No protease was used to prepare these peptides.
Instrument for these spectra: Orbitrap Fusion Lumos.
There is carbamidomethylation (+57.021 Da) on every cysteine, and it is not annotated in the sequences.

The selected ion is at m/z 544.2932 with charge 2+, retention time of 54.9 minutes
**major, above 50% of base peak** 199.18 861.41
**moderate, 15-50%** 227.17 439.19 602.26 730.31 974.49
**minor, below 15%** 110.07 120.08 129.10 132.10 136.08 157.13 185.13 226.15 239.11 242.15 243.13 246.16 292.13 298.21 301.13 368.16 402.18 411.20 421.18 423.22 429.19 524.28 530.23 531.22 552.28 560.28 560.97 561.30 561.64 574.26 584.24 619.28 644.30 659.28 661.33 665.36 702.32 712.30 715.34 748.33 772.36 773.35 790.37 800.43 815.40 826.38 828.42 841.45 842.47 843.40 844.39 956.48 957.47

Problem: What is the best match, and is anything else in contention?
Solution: LLAETHYQL 99%

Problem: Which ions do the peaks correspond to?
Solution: 132.10: y1, 423.22: y3, 560.28: y4, 661.33: y5, 790.37: y6, 861.41: y7, 974.49: y8, 227.17: b2, 298.21: b3, 665.36: b6, 828.42: b7, 956.48: b8, 242.15: y2-H2O, 243.13: y2-NH3, 644.30: y5-NH3, 772.36: y6-H2O, 773.35: y6-NH3, 843.40: y7-H2O, 844.39: y7-NH3, 957.47: y8-NH3, 199.18: a2, 800.43: a7, 157.13: internal LA-CO, 185.13: internal LA, 239.11: internal TH, 292.13: internal YQ, 301.13: internal HY, 368.16: internal ETH, 402.18: internal THY, 429.19: internal HYQ, 439.19: internal AETH, 530.23: internal THYQ, 531.22: internal ETHY, 110.07: imm H, 136.08: imm Y

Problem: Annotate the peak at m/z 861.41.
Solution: You are looking at y7 at m/z 861.41, which corresponds to the last 7 residues (AETHYQL), charge 1+.

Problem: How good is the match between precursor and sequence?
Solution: By calculation the m/z is 544.2928, which means an error of +0.8 ppm.

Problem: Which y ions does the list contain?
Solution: y1, y3, y4, y5, y6, y7 and y8.